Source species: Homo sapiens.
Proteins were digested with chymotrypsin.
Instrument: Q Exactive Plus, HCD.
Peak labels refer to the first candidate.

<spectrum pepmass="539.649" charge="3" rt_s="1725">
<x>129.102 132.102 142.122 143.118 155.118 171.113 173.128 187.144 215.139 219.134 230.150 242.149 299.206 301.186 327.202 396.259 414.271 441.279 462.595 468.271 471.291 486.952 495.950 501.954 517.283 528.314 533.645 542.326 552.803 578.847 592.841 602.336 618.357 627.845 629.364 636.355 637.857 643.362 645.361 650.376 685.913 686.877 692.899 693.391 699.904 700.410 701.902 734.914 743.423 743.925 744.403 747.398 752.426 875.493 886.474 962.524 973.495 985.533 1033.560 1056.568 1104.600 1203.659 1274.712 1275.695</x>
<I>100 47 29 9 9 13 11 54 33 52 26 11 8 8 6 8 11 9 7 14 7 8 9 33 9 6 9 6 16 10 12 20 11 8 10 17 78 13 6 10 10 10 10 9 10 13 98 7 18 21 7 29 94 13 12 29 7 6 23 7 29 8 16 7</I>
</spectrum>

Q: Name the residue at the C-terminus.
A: Leucine or isoleucine, symbol L/I.

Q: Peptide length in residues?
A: A total of 16 residues.

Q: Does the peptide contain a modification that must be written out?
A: None to report.

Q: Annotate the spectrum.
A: [(132.102, "y1"), (219.134, "y2"), (618.357, "y6"), (747.398, "y7"), (875.493, "y8"), (962.524, "y9"), (1033.560, "y10"), (517.283, "y10 2+"), (1104.600, "y11"), (552.803, "y11 2+"), (1203.659, "y12"), (602.336, "y12 2+"), (1274.712, "y13"), (637.857, "y13 2+"), (701.902, "y14 2+"), (468.271, "y14 3+"), (752.426, "y15 2+"), (501.954, "y15 3+"), (215.139, "b2"), (414.271, "b4"), (650.376, "b13 2+"), (699.904, "b14 2+"), (743.423, "b15 2+"), (692.899, "y14-H2O 2+"), (693.391, "y14-NH3 2+"), (396.259, "b4-H2O"), (734.914, "b15-NH3 2+"), (187.144, "a2"), (533.645, "precursor-H2O 3+"), (143.118, "internal-AV-CO"), (171.113, "internal-AV"), (230.150, "internal-TK"), (242.149, "internal-AVA"), (299.206, "internal-KAV"), (301.186, "internal-TKA"), (700.410, "b14 2+ isotope"), (743.925, "b15 2+ isotope")]

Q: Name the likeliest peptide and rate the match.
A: ITKAVAASKERSGVSL 99%